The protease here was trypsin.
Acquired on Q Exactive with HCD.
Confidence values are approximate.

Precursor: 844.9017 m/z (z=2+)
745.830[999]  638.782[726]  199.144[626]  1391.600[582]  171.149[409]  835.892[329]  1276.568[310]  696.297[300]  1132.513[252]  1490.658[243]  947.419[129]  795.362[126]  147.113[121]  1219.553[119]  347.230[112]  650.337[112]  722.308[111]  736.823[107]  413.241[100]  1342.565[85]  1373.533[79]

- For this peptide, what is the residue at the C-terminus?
  K (lysine).

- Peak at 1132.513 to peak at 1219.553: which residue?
  The gap amounts to 87.040; the matching residue is serine (S) at residue mass 87.032.

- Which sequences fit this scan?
  VVVDGSGQC[Carbamidomethyl]HSTDTVK
Certainty: very strong, 99%

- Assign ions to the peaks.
  147.11	y1
171.15	a2
199.14	b2
347.23	y3
413.24	b4
638.78	y12++
650.34	y6
696.30	y13++
722.31	b14++
736.82	y14-H2O++
745.83	y14++
795.36	y15++
835.89	parent-H2O++
947.42	y8
1132.51	y10
1219.55	y11
1276.57	y12
1342.57	b13
1391.60	y13
1490.66	y14